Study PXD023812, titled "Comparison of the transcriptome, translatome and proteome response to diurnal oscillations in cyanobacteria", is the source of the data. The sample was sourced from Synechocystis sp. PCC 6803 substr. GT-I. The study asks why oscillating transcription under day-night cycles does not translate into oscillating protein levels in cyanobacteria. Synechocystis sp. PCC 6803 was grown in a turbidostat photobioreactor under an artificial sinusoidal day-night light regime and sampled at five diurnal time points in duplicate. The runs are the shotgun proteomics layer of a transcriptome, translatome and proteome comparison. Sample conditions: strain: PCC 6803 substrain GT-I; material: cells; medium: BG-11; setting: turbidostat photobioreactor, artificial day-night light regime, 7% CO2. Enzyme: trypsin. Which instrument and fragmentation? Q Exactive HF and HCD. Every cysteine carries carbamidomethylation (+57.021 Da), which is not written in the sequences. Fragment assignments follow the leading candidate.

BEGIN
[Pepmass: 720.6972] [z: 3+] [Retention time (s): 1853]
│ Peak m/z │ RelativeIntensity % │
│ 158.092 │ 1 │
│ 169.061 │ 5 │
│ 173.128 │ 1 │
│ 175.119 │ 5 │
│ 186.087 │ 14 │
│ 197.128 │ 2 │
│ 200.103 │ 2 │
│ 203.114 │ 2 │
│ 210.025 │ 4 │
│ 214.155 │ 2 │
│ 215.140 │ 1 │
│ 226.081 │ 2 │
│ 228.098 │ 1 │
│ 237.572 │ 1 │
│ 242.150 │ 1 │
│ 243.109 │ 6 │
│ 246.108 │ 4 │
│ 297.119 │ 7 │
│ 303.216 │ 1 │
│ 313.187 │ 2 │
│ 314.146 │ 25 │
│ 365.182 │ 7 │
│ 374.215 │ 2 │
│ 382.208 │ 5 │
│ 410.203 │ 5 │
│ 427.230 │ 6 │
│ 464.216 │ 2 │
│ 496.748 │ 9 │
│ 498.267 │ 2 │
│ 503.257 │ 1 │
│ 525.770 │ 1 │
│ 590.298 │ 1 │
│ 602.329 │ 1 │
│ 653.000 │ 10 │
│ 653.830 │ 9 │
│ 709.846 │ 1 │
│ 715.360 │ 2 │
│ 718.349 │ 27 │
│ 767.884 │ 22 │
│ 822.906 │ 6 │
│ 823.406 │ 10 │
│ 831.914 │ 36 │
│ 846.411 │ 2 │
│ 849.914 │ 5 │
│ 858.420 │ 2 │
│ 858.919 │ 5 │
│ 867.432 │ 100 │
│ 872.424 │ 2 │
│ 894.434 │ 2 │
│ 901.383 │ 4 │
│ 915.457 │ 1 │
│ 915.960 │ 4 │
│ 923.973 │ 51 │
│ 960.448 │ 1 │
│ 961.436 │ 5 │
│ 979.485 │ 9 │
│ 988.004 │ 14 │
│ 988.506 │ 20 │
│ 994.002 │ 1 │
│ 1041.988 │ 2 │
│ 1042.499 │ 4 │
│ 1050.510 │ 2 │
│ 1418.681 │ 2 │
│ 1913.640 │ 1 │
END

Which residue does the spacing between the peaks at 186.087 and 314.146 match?
A difference of 128.059 is observed; it matches glutamine (Q), residue mass 128.059.

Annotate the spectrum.
y1 +R (175.119) | y3 +QA (374.215) | y4 +E (503.257) | y5 +V (602.329) | y7 +YE (894.434) | y8++ +R (525.770) | y10++ +QQ (653.830) | y11++ +E (718.349) | y12++ +V (767.884) | y13++ +Q (831.914) | y14++ +A (867.432) | y15++ +L (923.973) | y16++ +Q (988.004) | b2 +AN (186.087) | b3 +Q (314.146) | b4 +L (427.230) | b5 +A (498.267) | b12++ (715.360) | y13-H2O++ (822.906) | y13-NH3++ (823.406) | y14-H2O++ (858.420) | y14-NH3++ (858.919) | y15-NH3++ (915.457) | y16-NH3++ (979.485) | b2-NH3 (169.061) | b3-NH3 (297.119) | b4-NH3 (410.203) | a2 (158.092) | int AQ (200.103) | int QL-CO (214.155) | int QL (242.150) | int NQ (243.109) | int QLA (313.187) | y16++ 13C (988.506)

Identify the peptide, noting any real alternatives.
ANQLAQVEQQRYEVEQAR (0.99)